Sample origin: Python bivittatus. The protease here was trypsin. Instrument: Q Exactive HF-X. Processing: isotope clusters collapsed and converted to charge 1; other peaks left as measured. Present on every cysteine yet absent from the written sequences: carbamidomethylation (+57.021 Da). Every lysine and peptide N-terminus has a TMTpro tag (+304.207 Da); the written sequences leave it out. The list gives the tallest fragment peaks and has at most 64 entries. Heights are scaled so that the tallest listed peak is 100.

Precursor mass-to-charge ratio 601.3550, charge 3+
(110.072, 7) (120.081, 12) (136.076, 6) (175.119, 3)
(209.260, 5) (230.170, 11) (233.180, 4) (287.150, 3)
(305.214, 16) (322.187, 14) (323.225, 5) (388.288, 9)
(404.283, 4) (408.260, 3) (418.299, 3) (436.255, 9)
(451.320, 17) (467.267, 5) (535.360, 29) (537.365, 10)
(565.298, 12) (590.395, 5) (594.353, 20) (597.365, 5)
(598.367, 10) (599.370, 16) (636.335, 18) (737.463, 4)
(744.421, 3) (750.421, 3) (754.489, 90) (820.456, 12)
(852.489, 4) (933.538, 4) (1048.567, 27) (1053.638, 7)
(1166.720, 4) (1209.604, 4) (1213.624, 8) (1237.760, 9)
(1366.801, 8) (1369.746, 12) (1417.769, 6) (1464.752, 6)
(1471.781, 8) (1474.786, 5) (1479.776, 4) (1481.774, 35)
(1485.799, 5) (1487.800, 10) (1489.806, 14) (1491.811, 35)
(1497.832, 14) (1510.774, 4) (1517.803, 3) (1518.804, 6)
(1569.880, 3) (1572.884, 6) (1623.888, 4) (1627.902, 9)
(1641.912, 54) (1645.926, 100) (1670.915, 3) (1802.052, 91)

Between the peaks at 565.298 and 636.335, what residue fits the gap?
It works out to 71.037, which fits alanine (A) (residue mass 71.037).

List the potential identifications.
MEALALDFRK [near certain]

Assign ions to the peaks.
ion	m/z
F immonium	120.08
intact tag	305.21
a1	408.26
b1	436.26
y1	451.32
b2	565.30
y2-NH3	590.40
b3	636.34
y3-NH3	737.46
y3	754.49
b5	820.46
y4-NH3	852.49
b6	933.54
b7	1048.57
y6	1053.64
y7	1166.72
y8	1237.76
y9	1366.80
precursor	1802.05

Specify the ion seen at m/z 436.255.
For m/z 436.255, the assignment is b1: the first residue (M), charge 1+.